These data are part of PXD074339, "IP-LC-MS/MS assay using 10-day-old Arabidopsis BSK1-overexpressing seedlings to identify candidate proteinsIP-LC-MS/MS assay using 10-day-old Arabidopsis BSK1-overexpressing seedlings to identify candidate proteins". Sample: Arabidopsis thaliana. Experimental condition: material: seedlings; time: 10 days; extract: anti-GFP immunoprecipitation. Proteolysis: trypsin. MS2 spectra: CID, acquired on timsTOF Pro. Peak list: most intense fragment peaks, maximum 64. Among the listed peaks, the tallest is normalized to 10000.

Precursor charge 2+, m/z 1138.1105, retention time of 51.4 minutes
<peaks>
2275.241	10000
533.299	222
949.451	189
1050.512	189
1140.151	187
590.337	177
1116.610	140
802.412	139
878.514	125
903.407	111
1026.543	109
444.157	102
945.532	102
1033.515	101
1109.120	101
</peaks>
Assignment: LIC[Carbamidomethyl]EATNFTPK[Carbamidomethyl]PITVSWLK (confidence 25%); alternatively anything else (confidence 75%)
Precursor neutral mass: 2274.206 Da
Fragment annotation: y4 (533.299) | b8 (949.451) | b9 (1050.512)